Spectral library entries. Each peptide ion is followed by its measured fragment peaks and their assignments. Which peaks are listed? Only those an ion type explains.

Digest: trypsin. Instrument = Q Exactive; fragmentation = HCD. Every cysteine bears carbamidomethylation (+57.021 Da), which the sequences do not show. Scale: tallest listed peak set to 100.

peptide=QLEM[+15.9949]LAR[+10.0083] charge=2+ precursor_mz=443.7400
101.072 Th / 79 a1, 102.056 Th / 39 Imm-E, 185.128 Th / 100 y1, 225.124 Th / 23 b2-NH3
256.165 Th / 69 y2, 353.182 Th / 33 b3-H2O, 369.248 Th / 60 y3, 452.287 Th / 38 y4-CH4SO
516.285 Th / 32 y4, 627.317 Th / 21 y5-H2O
Confidence in the match: almost certain, 99%

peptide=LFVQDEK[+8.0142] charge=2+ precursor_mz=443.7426
101.072 Th / 15 Imm-Q, 102.056 Th / 5 Imm-E, 120.081 Th / 100 Imm-F, 137.116 Th / 19 y1-H2O
155.128 Th / 12 y1, 219.150 Th / 10 FV-CO internal, 227.066 Th / 2 DE-H2O internal, 228.135 Th / 12 VQ internal
233.165 Th / 63 a2, 244.092 Th / 10 QD internal, 245.076 Th / 3 DE internal, 247.145 Th / 5 FV internal
261.160 Th / 17 b2, 266.160 Th / 22 y2-H2O, 284.170 Th / 28 y2, 343.163 Th / 10 VQD internal
373.135 Th / 5 QDE internal, 381.185 Th / 3 y3-H2O, 399.197 Th / 22 y3, 472.203 Th / 3 VQDE internal
490.227 Th / 3 FVQD internal, 509.245 Th / 10 y4-H2O, 510.229 Th / 14 y4-NH3, 527.256 Th / 15 y4
626.324 Th / 44 y5, 773.394 Th / 24 y6
Confidence in the match: almost certain, 99%

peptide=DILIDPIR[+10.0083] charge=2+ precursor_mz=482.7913
185.128 Th / 20 y1, 199.181 Th / 13 IL-CO internal, 201.124 Th / 100 a2, 227.176 Th / 8 IL internal
229.119 Th / 29 b2, 342.202 Th / 3 b3, 395.265 Th / 67 y3, 510.295 Th / 12 y4
623.377 Th / 19 y5, 736.461 Th / 23 y6
Confidence in the match: almost certain, 99%